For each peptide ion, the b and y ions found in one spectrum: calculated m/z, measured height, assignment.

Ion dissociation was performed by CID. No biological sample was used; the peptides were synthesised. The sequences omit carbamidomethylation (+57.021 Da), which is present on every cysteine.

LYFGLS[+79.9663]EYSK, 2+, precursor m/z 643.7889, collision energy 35
-----
	594.329 100 "b5"
	1010.423 91 "y8"
	505.715 48 "y8²⁺"
	277.155 46 "b2"
	863.355 37 "y7"
	587.247 32 "y9²⁺"
	693.249 23 "y5"
	397.208 13 "y3"
	424.223 12 "b3"
	481.245 7 "b4"
	526.251 6 "y4"
	806.333 5 "y6"
	234.145 4 "y2"
	761.327 3 "b6"
	1140.465 2 "b9"
	1173.486 2 "y9"
	347.128 1 "y5²⁺"
	890.370 1 "b7"
-----

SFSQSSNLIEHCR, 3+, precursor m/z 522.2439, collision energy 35
-----
	665.812 100 "y11²⁺"
	558.267 10 "y9²⁺"
	235.108 8 "b2"
	622.296 4 "y10²⁺"
	514.751 2 "y8²⁺"
	601.251 1 "y4"
-----

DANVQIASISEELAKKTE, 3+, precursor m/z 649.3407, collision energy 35
-----
	773.920 100 "y14²⁺"
	880.475 93 "y16²⁺"
	823.454 61 "y15²⁺"
	709.891 32 "y13²⁺"
	400.183 15 "b4"
	653.348 12 "y12²⁺"
	301.114 10 "b3"
	617.830 9 "y11²⁺"
	899.981 8 "b17²⁺"
	528.241 3 "b5"
	574.314 3 "y10²⁺"
	576.335 3 "y5"
	517.772 2 "y9²⁺"
	712.362 2 "b7"
	785.410 2 "b15²⁺"
	799.394 2 "b8"
	912.479 2 "b9"
	187.071 1 "b2"
	818.462 1 "y7"
-----

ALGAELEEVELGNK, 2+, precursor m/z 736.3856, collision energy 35
-----
	917.457 100 "y8"
	1030.542 70 "y9"
	560.304 57 "y5"
	788.415 57 "y7"
	1154.594 51 "b11"
	1041.510 49 "b10"
	431.261 48 "y4"
	912.467 47 "b9"
	1159.584 47 "y10"
	659.372 40 "y6"
	1287.643 34 "y12"
	555.314 33 "b6"
	684.356 32 "b7"
	318.177 29 "y3"
	813.399 25 "b8"
	442.230 23 "b5"
	644.325 16 "y12²⁺"
	1211.615 13 "b12"
	1325.658 9 "b13"
	313.187 8 "b4"
	1230.621 8 "y11"
	261.156 7 "y2"
	242.150 5 "b3"
	700.867 5 "y13²⁺"
	580.296 2 "y10²⁺"
	615.814 2 "y11²⁺"
-----

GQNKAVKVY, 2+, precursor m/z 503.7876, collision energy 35
-----
	413.251 100 "b8²⁺"
	598.331 28 "b6"
	726.426 23 "b7"
	281.150 18 "y2"
	409.245 12 "y3"
	411.248 10 "y7²⁺"
	579.350 8 "y5"
	182.081 7 "y1"
	186.087 7 "b2"
	821.488 7 "y7"
	825.494 5 "b8"
	363.716 4 "b7²⁺"
	707.445 4 "y6"
	428.225 3 "b4"
	300.130 2 "b3"
-----

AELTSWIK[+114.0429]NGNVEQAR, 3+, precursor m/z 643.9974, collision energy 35
-----
	865.453 100 "y14²⁺"
	621.831 57 "y10²⁺"
	565.289 55 "y9²⁺"
	758.387 46 "y12²⁺"
	503.257 36 "y4"
	808.911 27 "y13²⁺"
	801.414 25 "b7"
	714.367 19 "b12²⁺"
	688.330 16 "b6"
	602.326 14 "y5"
	522.280 12 "b8²⁺"
	773.390 11 "y7"
	415.219 10 "b4"
	716.369 10 "y6"
	201.087 9 "b2"
	314.171 9 "b3"
	374.215 9 "y3"
	1043.552 9 "b8"
	502.251 8 "b5"
	579.301 8 "b9²⁺"
	607.812 8 "b10²⁺"
	842.918 8 "b14²⁺"
	887.433 6 "y8"
	387.199 4 "y7²⁺"
	444.220 4 "y8²⁺"
	778.889 4 "b13²⁺"
	878.437 4 "b15²⁺"
	187.611 3 "y3²⁺"
	246.156 3 "y2"
	664.833 3 "b11²⁺"
	301.666 2 "y5²⁺"
	358.688 2 "y6²⁺"
-----